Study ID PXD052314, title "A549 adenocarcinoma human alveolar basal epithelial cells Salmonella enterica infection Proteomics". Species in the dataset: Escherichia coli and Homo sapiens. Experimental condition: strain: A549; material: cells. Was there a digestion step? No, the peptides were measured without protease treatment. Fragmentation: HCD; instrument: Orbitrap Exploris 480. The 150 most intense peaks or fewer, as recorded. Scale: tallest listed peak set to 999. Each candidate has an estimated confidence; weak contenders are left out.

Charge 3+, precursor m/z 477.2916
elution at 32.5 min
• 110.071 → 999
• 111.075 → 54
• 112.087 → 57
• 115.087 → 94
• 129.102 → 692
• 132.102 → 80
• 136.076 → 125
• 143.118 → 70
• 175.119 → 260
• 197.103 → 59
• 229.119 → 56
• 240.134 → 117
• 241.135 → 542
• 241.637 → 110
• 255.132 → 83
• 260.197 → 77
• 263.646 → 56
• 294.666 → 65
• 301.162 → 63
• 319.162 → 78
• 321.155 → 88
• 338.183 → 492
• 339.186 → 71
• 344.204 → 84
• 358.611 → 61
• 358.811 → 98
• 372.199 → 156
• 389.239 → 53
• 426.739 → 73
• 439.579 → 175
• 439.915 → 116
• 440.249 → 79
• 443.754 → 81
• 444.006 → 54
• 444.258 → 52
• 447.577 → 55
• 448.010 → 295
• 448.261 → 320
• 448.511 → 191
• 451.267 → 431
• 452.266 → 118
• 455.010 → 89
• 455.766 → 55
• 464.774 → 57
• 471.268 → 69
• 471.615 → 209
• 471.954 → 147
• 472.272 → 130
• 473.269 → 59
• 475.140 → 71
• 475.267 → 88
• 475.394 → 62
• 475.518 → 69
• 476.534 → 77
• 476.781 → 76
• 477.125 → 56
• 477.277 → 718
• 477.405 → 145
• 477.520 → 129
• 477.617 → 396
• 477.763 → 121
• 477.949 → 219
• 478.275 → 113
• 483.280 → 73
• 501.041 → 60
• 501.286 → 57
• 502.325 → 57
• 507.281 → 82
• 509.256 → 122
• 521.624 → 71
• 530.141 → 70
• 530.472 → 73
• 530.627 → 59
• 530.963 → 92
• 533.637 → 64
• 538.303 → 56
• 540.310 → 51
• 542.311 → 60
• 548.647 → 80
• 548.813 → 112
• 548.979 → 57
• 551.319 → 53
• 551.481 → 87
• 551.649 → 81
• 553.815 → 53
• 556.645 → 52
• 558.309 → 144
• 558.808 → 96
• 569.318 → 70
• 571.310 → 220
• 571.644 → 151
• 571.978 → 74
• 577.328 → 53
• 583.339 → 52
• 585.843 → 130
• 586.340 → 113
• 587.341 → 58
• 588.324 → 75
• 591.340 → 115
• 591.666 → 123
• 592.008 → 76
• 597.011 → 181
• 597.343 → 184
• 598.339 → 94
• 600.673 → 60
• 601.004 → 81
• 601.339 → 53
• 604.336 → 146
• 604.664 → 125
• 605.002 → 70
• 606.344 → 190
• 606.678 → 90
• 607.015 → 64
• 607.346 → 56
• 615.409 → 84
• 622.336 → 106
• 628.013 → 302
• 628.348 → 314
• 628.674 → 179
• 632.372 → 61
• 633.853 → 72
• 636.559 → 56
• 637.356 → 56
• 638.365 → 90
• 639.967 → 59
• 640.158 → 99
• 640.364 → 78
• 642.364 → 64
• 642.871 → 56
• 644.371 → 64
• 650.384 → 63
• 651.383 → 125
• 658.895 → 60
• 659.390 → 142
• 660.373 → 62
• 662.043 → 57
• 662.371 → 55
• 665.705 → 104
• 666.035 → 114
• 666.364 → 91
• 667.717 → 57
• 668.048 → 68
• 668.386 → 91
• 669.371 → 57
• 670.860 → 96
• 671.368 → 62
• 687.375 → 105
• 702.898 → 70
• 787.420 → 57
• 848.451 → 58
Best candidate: KKEETAKLIEKL
How sure: 0.90
Formula: C64H116N16O20
Monoisotopic mass: 1428.8552 Da
Precursor mass error: -1.5 ppm
Cleavages seen: 8 of 11
Protein match: Elongation factor 2 (EEF2, P13639)
Residues: 308-319
Taxon: Homo sapiens
Observed mass: 1428.853 Da
Order not fixed by the main ion series: E3-A6
Peak identities: 129.10 b2++; 132.10 y1; 260.20 y2; 389.24 y3; 455.77 b8-H2O++; 464.77 b8++; 471.62 parent-NH3+++; 471.95 parent-NH3+++ isotope; 502.33 y4; 577.33 b10-NH3++; 585.84 b10++; 586.34 b10++ isotope; 615.41 y5; 651.38 y11++; 687.38 b6